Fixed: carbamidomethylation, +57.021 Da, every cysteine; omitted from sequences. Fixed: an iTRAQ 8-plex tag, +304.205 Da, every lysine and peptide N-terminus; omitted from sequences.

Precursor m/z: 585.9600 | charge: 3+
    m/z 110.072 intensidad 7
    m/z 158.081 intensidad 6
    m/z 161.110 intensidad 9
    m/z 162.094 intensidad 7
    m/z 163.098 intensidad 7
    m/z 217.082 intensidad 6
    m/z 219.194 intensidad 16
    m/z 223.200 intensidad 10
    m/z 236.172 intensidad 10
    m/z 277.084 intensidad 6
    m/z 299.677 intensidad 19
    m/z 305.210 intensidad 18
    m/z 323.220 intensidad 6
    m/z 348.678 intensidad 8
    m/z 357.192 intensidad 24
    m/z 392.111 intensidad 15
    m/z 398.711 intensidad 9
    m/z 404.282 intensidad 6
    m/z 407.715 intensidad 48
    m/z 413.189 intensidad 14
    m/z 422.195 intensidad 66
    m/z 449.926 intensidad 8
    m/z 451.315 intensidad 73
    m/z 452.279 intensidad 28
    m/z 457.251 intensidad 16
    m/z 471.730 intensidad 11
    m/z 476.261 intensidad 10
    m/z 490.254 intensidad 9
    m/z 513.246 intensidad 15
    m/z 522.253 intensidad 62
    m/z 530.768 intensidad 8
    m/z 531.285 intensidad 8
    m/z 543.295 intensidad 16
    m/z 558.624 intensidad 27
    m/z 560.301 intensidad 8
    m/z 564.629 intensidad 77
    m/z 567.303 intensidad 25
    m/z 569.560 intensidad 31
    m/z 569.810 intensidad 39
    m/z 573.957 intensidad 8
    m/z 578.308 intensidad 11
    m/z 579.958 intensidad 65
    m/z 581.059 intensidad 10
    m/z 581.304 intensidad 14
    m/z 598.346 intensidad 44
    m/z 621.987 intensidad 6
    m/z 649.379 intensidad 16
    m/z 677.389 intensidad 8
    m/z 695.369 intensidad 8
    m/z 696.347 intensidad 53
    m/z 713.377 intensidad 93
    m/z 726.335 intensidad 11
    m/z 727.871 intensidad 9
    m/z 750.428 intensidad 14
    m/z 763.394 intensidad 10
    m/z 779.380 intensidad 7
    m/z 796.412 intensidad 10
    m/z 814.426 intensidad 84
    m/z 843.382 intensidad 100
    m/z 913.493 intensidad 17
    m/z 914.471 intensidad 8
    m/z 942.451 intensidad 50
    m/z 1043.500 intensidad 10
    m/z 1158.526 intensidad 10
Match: FDEM(ox)VTDM(ox)K [0.99]
Molecular formula: C61[13C]14H122N16[15N]2O25S2
Calculated mass: 1754.8680 Da
Bonds covered: 8 of 8
Source protein: 14-3-3 domain-containing protein (PTTT1_LOCUS22223, A0A8J9X2B9)
Protein's organism: Phaeodactylum tricornutum
Observed mass: 1754.858 Da
Stretches of unproven order: none
Ions assigned: {"843.38": "b4", "713.38": "y3", "814.43": "y4", "564.63": "parent-CH4SO³⁺", "451.32": "y1", "579.96": "parent-H2O³⁺", "522.25": "y6-NH3²⁺", "696.35": "b3", "942.45": "b5", "407.72": "y4²⁺", "598.35": "y2", "452.28": "b1", "567.30": "b2", "357.19": "y3²⁺", "299.68": "y2²⁺", "305.21": "cleaved tag", "913.49": "y5", "649.38": "y3-CH4SO", "457.25": "y5²⁺", "392.11": "int DEM(ox)", "750.43": "y4-CH4SO", "796.41": "y4-H2O", "1043.50": "b6", "1158.53": "b7", "398.71": "y4-H2O²⁺", "348.68": "y3-NH3²⁺", "530.77": "y6²⁺", "695.37": "y3-H2O", "779.38": "b4-CH4SO", "217.08": "int TD", "277.08": "int EM(ox)"}

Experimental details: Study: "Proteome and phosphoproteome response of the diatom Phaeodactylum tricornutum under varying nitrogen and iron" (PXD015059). The sample was sourced from Phaeodactylum tricornutum. The diatom Phaeodactylum tricornutum was grown under varying iron levels over a diel cycle, or under short-term nitrogen changes with different nitrogen sources. The proteome and phosphoproteome were profiled with iTRAQ labelling to find phosphorylation changes tied to nutrient status. Recorded for this sample: material: cells. Enzymatic digestion was performed using trypsin. Instrument: LTQ Orbitrap Velos.